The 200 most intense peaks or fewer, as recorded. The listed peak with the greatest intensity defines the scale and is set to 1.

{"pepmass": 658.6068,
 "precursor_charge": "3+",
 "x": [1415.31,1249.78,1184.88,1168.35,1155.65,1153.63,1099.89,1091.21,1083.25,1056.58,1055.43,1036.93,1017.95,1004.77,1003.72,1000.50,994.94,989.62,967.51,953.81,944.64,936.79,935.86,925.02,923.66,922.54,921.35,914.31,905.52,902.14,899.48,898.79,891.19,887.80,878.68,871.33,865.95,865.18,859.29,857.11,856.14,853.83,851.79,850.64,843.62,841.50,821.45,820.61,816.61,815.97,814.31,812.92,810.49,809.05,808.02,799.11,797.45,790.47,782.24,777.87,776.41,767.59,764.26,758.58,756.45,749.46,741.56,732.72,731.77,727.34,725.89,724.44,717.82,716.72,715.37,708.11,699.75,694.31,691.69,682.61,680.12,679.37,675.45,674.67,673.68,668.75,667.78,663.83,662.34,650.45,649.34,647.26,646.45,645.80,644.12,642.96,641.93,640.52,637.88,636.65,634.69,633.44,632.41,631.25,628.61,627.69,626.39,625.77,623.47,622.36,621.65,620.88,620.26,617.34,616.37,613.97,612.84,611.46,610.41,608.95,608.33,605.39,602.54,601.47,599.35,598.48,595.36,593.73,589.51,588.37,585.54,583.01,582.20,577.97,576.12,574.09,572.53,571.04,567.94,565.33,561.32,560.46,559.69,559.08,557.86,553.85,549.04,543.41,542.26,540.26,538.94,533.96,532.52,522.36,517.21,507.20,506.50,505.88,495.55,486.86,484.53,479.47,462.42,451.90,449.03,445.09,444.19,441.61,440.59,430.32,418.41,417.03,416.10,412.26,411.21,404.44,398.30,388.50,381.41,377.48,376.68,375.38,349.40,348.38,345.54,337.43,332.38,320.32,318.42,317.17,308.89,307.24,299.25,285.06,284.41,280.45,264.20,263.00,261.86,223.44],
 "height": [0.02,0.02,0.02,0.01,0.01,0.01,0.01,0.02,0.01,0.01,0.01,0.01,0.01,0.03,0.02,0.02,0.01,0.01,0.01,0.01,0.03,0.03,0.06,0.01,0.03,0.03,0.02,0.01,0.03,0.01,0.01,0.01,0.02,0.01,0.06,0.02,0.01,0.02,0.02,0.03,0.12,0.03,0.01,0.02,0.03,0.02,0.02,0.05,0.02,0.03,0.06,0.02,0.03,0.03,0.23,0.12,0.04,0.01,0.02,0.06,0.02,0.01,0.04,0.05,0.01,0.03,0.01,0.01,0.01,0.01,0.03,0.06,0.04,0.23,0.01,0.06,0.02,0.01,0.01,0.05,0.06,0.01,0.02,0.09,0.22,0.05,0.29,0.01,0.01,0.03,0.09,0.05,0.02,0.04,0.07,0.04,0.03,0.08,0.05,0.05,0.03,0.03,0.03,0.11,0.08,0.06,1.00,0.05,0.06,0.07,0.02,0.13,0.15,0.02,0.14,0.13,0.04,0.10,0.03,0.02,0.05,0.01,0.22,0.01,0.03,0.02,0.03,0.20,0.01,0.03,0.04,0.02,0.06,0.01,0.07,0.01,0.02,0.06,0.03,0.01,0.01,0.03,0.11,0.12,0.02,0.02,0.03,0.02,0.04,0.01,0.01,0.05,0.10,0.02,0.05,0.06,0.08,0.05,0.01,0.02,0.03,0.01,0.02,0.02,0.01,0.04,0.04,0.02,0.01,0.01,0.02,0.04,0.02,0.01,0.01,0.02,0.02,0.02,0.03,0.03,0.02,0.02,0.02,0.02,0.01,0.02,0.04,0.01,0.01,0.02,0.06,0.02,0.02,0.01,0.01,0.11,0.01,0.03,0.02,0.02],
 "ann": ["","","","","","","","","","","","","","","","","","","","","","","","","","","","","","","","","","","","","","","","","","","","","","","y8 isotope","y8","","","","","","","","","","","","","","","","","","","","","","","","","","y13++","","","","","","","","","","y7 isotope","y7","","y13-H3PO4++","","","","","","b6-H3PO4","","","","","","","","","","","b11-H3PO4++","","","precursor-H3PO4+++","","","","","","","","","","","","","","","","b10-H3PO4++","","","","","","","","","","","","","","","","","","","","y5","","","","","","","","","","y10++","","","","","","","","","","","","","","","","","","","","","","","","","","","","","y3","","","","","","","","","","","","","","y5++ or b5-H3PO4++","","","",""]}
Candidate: FDS[+79.9663]INSS[+79.9663]KDFGGPSLSR (50%) / FDS[+79.9663]INS[+79.9663]SKDFGGPSLSR (45%) / FDSINS[+79.9663]S[+79.9663]KDFGGPSLSR (5%)
The peaks do not settle the modification site.

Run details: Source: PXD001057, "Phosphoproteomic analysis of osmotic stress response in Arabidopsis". Species of origin: Arabidopsis thaliana. The sample: strain: Columbia-0; genotype: wild type; time: 10 d growth, 5 min treatment; medium: modified Murashige and Skoog liquid medium with 1% sucrose; extract: soluble fraction, phosphopeptides enriched by TiO2; fraction: SCX fraction 6. The spectra were recorded on LTQ Orbitrap. Fragment tolerance: 0.5 m/z.